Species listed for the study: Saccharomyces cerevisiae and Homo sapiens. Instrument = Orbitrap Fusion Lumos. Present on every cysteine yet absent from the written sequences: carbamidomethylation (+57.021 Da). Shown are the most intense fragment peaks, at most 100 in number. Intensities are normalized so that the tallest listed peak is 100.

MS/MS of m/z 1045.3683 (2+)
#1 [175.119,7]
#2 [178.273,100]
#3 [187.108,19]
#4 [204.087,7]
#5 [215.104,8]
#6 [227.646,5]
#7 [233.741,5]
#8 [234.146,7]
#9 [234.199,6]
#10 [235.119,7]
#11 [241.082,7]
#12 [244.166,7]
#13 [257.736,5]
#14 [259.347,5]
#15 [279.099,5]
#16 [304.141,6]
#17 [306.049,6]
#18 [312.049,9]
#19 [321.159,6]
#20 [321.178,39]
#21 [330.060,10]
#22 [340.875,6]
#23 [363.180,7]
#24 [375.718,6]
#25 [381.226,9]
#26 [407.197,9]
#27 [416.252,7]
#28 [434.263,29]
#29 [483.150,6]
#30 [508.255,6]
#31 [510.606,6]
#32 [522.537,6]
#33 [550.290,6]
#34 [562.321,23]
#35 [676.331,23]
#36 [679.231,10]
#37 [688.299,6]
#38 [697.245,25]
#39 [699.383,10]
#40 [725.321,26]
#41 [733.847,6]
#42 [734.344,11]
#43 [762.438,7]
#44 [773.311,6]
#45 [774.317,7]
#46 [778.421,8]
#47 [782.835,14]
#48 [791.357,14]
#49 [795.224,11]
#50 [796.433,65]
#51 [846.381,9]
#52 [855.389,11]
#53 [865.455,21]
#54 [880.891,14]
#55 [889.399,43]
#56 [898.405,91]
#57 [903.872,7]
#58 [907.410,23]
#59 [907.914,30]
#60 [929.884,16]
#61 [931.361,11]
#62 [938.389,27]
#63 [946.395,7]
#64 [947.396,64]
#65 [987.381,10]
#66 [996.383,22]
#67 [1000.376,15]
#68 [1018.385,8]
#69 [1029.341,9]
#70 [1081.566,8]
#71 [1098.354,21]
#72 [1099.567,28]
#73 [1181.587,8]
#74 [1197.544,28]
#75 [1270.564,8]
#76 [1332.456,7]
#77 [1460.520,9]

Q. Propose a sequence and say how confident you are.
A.
1) DVDDGS[+79.9663]GS[+79.9663]PHS[+79.9663]PHQLSSK (confident)

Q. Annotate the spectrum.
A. 187.108: a2; 215.104: b2; 234.146: y2; 321.178: y3; 363.180: internal-PHQ; 416.252: y4-H2O; 434.263: y4; 550.290: y10-H3PO4²⁺; 562.321: y5; 699.383: y6; 778.421: y7-H2O; 795.224: b8-H3PO4; 796.433: y7; 865.455: y8-H3PO4; 996.383: p-H3PO4²⁺; 1029.341: b10-H3PO4; 1099.567: y10-H3PO4; 1197.544: y10

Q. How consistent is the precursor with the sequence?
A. Using the theoretical m/z of 1045.3687, one obtains an error of -0.4 ppm.

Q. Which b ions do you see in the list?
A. b2.

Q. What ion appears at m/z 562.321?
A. m/z 562.321 corresponds to y5, i.e. the last 5 residues (QLSSK), charge 1+.